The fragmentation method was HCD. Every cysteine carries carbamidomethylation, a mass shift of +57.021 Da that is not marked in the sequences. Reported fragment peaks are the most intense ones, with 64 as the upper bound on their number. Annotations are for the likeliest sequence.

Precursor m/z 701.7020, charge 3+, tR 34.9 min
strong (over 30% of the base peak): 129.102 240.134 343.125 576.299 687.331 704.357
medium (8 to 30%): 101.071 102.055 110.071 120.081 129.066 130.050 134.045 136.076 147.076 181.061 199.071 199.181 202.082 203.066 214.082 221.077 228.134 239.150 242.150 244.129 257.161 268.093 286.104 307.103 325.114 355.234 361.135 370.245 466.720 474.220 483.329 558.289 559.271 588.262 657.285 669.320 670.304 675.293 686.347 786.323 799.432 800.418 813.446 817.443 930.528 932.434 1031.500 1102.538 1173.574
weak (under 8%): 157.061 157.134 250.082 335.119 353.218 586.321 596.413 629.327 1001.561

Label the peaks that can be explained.
101.071 imm. Q; 102.055 a(1); 130.050 b(1); 134.045 y(1); 199.071 b(2)-H2O; 202.082 internal NS; 203.066 y(2)-H2O; 221.077 y(2); 228.134 internal LN; 242.150 internal IQ; 257.161 internal QK; 286.104 b(3)-H2O; 335.119 y(3); 343.125 b(4)-H2O; 355.234 internal LIQ; 361.135 b(4); 370.245 internal IQK; 466.720 b(9)++; 474.220 b(5); 483.329 internal LIQK; 558.289 y(5)-H2O; 559.271 y(5)-NH3; 576.299 y(5); 588.262 b(6); 657.285 b(7)-H2O; 675.293 b(7); 686.347 y(6)-H2O; 687.331 y(6)-NH3; 704.357 y(6); 786.323 b(8)-H2O; 799.432 y(7)-H2O; 800.418 y(7)-NH3; 817.443 y(7); 930.528 y(8); 932.434 b(9); 1001.561 y(9); 1031.500 b(10); 1102.538 b(11); 1173.574 b(12)

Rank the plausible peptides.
{"[+42.0106]-SSSGLNSEKVAALIQKLNSD": "confident"}

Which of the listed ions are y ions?
y1, y2, y3, y5, y6, y7, y8 and y9.

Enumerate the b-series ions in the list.
b1, b4, b5, b6, b7, b9, b10, b11 and b12.

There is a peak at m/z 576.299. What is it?
Peak m/z 576.299 -> y(5): the last 5 residues (KLNSD), charge 1+.